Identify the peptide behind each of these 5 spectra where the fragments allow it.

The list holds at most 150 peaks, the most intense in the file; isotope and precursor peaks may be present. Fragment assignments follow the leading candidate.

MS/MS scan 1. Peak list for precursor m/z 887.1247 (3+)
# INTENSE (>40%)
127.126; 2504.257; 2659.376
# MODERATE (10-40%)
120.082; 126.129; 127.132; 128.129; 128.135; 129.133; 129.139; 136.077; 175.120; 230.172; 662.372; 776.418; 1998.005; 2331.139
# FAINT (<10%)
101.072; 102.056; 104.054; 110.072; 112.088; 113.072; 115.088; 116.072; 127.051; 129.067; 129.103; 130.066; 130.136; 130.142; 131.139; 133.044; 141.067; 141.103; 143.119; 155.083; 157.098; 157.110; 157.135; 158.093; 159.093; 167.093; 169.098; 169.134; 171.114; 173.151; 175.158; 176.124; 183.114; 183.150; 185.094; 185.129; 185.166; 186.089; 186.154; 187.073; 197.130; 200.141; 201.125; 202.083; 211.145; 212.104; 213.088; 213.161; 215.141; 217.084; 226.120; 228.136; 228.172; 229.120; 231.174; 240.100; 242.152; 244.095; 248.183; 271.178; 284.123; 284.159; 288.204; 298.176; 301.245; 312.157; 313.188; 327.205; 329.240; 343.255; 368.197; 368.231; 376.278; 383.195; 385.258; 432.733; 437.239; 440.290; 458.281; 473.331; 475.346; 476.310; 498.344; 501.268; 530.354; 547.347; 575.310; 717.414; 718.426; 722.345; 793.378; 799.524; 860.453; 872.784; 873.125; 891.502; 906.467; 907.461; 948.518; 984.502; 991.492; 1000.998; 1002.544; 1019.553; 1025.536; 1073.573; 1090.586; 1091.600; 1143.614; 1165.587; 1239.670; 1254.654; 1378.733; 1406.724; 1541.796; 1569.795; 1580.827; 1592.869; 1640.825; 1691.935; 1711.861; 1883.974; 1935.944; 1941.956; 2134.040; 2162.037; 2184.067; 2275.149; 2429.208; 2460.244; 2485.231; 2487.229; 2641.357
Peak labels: none
Interpretation: no confident match
Measured neutral mass: 2658.352 Da

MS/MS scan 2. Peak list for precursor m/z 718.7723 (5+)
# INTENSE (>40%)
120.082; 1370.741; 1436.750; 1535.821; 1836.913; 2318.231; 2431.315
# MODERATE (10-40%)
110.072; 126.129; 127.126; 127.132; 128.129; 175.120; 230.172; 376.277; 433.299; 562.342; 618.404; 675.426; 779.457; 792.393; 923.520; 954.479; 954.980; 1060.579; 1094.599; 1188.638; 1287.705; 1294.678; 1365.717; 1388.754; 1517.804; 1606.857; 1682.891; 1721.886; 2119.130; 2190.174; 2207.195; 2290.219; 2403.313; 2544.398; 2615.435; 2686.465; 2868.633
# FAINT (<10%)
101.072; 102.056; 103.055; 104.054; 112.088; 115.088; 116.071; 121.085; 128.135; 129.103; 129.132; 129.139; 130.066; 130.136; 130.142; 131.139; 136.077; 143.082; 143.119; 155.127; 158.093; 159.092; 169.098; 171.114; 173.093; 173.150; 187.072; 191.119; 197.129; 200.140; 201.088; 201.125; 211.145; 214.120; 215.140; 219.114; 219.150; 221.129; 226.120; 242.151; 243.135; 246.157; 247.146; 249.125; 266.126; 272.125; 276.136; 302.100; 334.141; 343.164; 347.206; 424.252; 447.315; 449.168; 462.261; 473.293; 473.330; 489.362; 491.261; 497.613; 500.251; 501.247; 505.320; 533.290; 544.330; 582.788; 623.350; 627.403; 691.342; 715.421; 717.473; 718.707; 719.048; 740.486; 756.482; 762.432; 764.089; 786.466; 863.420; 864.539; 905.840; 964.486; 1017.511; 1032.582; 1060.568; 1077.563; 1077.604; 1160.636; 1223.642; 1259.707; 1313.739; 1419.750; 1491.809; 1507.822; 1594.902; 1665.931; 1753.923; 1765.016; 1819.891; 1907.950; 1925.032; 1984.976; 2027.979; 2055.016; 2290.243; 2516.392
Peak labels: 101.072 immonium Q, 102.056 immonium E, 110.072 immonium H, 112.088 immonium R-NH3, 115.088 int. AA-CO, 120.082 immonium F, 121.085 immonium F iso1, 126.129 tag reporter, 127.126 tag reporter, 127.132 tag reporter, 128.129 tag reporter, 128.135 tag reporter, 129.132 tag reporter, 129.139 tag reporter, 130.136 tag reporter, 130.142 tag reporter, 131.139 tag reporter, 136.077 immonium Y, 143.082 int. AA, 143.119 int. VA-CO, 158.093 y1-NH3, 171.114 int. VA, 173.093 int. TA, 175.120 y1, 187.072 int. AD, 191.119 int. FA-CO, 197.129 int. IT-H2O, 201.088 int. EA, 201.125 int. VT, 214.120 int. AAA, 215.140 int. IT, 219.114 int. FA, 219.150 int. FV-CO, 221.129 int. TF-CO, 230.172 tag ion, 242.151 int. VAA, 243.135 int. LE, 246.157 y2, 247.146 int. FV, 249.125 int. TF, 266.126 int. HQ, 272.125 int. AAE, 302.100 int. ADD, 334.141 int. FAD, 343.164 int. AAAE, 347.206 y3, 449.168 int. FADD, 462.261 b6++, 473.293 b2, 491.261 y8++, 623.350 y5, 715.421 b4, 762.432 y6-NH3, 779.457 y6, 786.466 b5, 923.520 b6, 954.479 b15++, 954.980 b15++ iso1, 964.486 y8-NH3, 1032.582 a7, 1060.579 b7, 1094.599 y9, 1160.636 a8, 1188.638 b8, 1223.642 y10, 1259.707 a9, 1287.705 b9, 1294.678 y11, 1365.717 y12, 1370.741 b10-H2O, 1388.754 b10, 1436.750 y13, 1507.822 a11, 1517.804 b11-H2O, 1535.821 b11, 1606.857 b12, 1682.891 y15, 1721.886 b13, 1753.923 y16, 1819.891 b14-NH3, 1836.913 b14, 1907.950 b15, 2055.016 b16
Interpretation: DK[+229.1629]LEAHHQVTFADDAFVAAAELSDRYITAR
Certainty: 99%
Monoisotopic mass: 3588.8164 Da; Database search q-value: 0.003; Protein: ATP-dependent Clp protease ATP-binding subunit (clpC2, Q0K1F3); Position in protein: 443-472; Measured neutral mass: 3588.825 Da; Order not fixed by the main ion series: D1-K2, L3-E4, S23-D24, Y26-I27

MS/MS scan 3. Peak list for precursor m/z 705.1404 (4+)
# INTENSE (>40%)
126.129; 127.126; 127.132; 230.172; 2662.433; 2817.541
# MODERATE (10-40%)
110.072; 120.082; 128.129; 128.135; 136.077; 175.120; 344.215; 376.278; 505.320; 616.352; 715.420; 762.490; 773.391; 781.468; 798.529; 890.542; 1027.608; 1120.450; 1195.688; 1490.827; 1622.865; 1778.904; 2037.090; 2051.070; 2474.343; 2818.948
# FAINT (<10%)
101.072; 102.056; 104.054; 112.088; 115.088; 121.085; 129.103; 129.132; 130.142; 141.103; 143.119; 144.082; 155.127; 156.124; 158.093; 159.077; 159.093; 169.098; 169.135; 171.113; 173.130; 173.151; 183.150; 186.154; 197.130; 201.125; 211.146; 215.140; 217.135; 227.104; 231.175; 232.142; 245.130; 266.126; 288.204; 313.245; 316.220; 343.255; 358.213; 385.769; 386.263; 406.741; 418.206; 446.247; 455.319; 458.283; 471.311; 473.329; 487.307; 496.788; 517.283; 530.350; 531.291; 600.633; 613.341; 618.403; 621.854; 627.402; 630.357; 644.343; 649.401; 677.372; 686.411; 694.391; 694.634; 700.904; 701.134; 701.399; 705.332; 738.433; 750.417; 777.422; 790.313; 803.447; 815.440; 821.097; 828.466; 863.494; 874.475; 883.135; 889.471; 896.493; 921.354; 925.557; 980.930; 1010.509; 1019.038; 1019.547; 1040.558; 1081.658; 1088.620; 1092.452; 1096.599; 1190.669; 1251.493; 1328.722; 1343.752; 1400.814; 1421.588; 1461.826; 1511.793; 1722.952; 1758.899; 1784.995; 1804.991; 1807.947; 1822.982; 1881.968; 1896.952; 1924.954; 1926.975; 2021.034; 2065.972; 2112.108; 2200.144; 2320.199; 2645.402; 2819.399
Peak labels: none
Interpretation: no confident match
Measured neutral mass: 2816.532 Da

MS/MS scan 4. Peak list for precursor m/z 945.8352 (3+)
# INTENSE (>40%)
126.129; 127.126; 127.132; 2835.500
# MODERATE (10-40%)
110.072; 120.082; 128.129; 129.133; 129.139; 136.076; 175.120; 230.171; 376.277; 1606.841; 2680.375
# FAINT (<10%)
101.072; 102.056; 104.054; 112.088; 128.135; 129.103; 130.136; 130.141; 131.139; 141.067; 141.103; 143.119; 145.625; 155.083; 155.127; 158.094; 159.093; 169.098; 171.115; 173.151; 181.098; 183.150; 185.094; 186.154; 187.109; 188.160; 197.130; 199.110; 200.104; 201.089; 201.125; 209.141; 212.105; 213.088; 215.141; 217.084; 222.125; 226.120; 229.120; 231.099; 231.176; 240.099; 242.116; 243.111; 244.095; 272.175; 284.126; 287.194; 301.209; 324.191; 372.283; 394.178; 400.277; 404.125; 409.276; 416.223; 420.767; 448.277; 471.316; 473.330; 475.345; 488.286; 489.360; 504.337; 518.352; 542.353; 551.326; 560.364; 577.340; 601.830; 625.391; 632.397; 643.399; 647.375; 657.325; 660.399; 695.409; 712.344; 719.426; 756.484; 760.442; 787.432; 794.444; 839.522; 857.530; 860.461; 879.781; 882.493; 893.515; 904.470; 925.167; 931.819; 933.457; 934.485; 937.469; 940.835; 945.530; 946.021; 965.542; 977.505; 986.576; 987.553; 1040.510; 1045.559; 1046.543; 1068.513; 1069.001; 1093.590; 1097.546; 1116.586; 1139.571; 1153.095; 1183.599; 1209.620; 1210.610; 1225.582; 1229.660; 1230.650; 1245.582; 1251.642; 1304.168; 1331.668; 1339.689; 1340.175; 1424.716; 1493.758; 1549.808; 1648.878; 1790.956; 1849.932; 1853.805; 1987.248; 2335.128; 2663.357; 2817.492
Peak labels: none
Interpretation: not identified
Measured neutral mass: 2834.484 Da

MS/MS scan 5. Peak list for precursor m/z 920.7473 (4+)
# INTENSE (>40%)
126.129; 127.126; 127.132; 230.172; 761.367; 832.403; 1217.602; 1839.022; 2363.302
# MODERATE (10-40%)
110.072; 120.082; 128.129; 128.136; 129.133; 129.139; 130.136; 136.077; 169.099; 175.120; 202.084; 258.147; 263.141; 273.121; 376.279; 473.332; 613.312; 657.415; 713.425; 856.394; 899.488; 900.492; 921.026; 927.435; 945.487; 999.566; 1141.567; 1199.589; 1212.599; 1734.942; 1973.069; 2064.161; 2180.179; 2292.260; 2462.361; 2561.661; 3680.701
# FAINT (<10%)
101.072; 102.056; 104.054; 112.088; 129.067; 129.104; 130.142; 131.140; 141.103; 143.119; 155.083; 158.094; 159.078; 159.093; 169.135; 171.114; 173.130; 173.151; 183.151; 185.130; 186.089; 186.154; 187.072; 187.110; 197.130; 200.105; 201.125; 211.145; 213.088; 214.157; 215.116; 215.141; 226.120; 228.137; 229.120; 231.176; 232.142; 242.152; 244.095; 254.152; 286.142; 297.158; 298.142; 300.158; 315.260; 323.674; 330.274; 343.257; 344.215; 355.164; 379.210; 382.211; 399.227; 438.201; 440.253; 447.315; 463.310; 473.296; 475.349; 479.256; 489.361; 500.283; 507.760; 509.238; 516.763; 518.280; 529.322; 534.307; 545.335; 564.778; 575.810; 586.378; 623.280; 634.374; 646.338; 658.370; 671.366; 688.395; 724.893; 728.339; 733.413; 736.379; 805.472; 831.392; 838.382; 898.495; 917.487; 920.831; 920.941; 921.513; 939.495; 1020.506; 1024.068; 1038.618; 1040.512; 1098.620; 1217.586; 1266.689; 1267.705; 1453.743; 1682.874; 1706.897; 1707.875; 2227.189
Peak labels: 101.072 immonium Q, 112.088 immonium R-NH3, 120.082 immonium F, 126.129 tag reporter, 127.126 tag reporter, 127.132 tag reporter, 128.129 tag reporter, 128.136 tag reporter, 129.133 tag reporter, 129.139 tag reporter, 130.136 tag reporter, 130.142 tag reporter, 131.140 tag reporter, 136.077 immonium Y, 143.119 int. AV-CO, 155.083 int. PG, 158.094 y1-NH3, 159.078 int. DA-CO, 171.114 int. AV, 173.130 int. IS-CO, 175.120 y1, 185.130 int. AI, 186.089 int. NA, 187.072 int. DA, 197.130 int. TL-H2O, 200.105 int. AQ, 201.125 int. IS, 202.084 int. SN, 214.157 int. QI-CO, 215.116 y2-NH3, 215.141 int. TL, 228.137 int. VQ, 229.120 int. LD, 230.172 tag ion, 231.176 tag ion iso1, 232.142 y2, 242.152 int. QI, 244.095 int. QD, 254.152 int. PGV, 273.121 int. SNA, 300.158 int. DAI, 344.215 b1, 379.210 y3, 382.211 int. PGVQ, 399.227 int. VALD, 473.296 int. DK[+229.1629], 518.280 b3, 586.378 int. LDK[+229.1629], 613.312 y5, 646.338 b4, 657.415 int. ALDK[+229.1629], 728.339 y6, 761.367 b5, 832.403 b6, 838.382 y7-H2O, 856.394 y7, 917.487 a7, 927.435 y8, 945.487 b7, 1024.068 y17-NH3++, 1040.512 y9, 1141.567 y10, 1199.589 b10-H2O, 1212.599 y11, 1217.602 b10, 1453.743 y13, 1706.897 y16, 1973.069 b15, 2064.161 y17, 2292.260 y19, 2363.302 y20, 2462.361 y21
Interpretation: [+229.1629]-NSSQDAISNAVALDK[+229.1629]PGVQIATLAQDYAFGR isolated at M+1
Certainty: 99%
Monoisotopic mass: 3677.9419 Da; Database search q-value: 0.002; Protein: ABC transporter permease (H16_A2257, Q0K9G7); Position in protein: 148-178; Measured neutral mass: 3678.960 Da (M+1 peak); Order not fixed by the main ion series: S8-A10, L13-D14, P16-V18, Q19-I20, Y27-A28

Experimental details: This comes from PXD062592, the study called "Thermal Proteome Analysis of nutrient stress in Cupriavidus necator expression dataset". The sample under study is from Cupriavidus necator H16. Protein cleavage by trypsin. These spectra were measured on Q Exactive. The peak lists were processed by MaxQuant, which moves fragments of known charge to their 1+ m/z.